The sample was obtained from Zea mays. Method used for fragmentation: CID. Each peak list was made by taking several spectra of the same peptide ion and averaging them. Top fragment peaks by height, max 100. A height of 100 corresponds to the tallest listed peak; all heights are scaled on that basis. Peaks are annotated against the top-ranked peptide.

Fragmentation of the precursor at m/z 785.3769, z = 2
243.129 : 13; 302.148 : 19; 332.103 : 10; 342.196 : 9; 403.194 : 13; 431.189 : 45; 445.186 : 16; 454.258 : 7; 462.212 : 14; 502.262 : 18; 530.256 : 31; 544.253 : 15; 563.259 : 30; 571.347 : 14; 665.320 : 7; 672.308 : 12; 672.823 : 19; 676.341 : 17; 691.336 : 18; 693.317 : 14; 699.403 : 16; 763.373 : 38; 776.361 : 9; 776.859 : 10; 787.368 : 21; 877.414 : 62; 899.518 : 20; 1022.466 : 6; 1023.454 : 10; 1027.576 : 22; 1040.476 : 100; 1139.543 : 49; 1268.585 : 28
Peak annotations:
m/z 243.129: internal LE
m/z 302.148: b3
m/z 342.196: internal LEV
m/z 403.194: a4
m/z 431.189: b4
m/z 445.186: y4-NH3
m/z 462.212: y4
m/z 502.262: a5
m/z 530.256: b5
m/z 563.259: y5
m/z 665.320: a6
m/z 676.341: y6
m/z 691.336: y12²⁺
m/z 693.317: b6
m/z 763.373: y7
m/z 776.361: parent-H2O²⁺
m/z 776.859: parent-NH3²⁺
m/z 877.414: y8
m/z 1022.466: y9-H2O
m/z 1023.454: y9-NH3
m/z 1040.476: y9
m/z 1139.543: y10
m/z 1268.585: y11
Proposed sequence: GMLEVYNSLTEEGK 0.99
Modifications: none
Chemical formula: C67H108N16O25S
Explained intensity: 79%
Residues the ladder does not order: G1-M2, E11-K14